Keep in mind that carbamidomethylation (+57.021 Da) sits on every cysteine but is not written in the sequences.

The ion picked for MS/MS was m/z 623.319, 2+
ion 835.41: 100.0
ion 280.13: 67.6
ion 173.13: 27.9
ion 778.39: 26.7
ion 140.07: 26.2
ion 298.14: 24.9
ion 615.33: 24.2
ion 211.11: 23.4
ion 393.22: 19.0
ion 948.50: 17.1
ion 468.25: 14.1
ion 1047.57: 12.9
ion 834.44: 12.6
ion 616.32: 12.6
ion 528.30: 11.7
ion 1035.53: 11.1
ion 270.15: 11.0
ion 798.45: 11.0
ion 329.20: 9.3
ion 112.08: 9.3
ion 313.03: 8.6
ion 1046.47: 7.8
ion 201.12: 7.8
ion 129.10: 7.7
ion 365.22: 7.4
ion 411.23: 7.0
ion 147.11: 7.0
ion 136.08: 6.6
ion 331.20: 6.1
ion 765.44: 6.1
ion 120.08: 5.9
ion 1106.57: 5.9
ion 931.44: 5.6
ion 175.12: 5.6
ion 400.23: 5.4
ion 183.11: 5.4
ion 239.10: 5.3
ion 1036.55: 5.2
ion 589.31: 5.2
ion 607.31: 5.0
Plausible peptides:
* (ac)-PASLGYSGAAGPR | 99%
Modifications: acetylation on the N-terminus
Formula: C54H84N16O18
Monoisotopic mass: 1244.6150 Da
Matched intensity: 78%
Bonds covered: 10 of 12
Protein match: Ubiquitin-like protein 7 (UBL7, Q96S82)
Protein positions: 253-265
What each peak is:
y1 175.12
y3 329.20
y4 400.23
y6 528.30
y7 615.33
y8 778.39
y9 835.41
y10 948.50
y11 1035.53
y12 1106.57
b1 140.07
b2 211.11
b3 298.14
b4 411.23
b5 468.25
b3-H2O 280.13
b4-H2O 393.22
a1 112.08
a2 183.11
a3 270.15
SL-CO internal 173.13
SL internal 201.12
Y immonium 136.08

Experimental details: The material is from Homo sapiens. The proteins were cleaved with trypsin. These are HCD spectra.